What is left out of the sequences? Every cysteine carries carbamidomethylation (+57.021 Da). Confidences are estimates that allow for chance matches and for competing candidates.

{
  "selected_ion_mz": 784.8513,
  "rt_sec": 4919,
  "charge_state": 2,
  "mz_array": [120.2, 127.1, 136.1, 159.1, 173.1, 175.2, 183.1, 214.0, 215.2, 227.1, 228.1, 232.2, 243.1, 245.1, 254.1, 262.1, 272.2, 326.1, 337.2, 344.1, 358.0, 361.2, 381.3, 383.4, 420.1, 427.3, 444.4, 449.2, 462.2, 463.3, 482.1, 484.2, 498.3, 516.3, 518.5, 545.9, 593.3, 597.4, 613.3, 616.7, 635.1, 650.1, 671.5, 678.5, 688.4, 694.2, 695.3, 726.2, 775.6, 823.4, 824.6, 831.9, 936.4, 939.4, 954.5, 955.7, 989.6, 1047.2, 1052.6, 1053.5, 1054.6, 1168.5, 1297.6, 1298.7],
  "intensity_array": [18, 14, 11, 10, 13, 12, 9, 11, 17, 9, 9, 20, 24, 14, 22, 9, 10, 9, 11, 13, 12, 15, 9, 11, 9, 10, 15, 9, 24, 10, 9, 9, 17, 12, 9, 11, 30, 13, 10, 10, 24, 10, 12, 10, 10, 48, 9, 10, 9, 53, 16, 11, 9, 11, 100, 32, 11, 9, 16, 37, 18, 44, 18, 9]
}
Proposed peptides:
#1 ASIEDVMETMTEGR (0.99)
Modifications: none
Formula: C62H105N17O26S2
Monoisotopic mass: 1567.6858 Da
Precursor error: +1.4 ppm
Matched intensity: 54%
Bond coverage: 12 of 13
Neutral mass: 1567.688 Da
Order taken from the database: A1-S2
Ions assigned:
175.2 y1
232.2 y2
361.2 y3
462.2 y4
593.3 y5
694.2 y6
823.4 y7
954.5 y8
1053.5 y9
1168.5 y10
1297.6 y11
159.1 b2
272.2 b3
516.3 b5
215.2 y2-NH3
936.4 y8-H2O
498.3 b5-H2O
597.4 b6-H2O
695.3 y6+i
824.6 y7+i
955.7 y8+i
1054.6 y9+i
1298.7 y11+i

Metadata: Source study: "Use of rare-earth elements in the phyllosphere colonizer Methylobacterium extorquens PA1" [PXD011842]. The sample is from Methylorubrum extorquens PA1. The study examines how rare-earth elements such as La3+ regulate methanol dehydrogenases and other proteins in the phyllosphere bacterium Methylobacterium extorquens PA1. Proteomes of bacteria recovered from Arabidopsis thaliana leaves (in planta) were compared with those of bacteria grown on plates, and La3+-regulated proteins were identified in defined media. Protease for the digest: trypsin. Instrument used: Orbitrap Fusion. Fragmentation used: HCD. Fragments were measured at unit resolution, so match them within 0.5 m/z.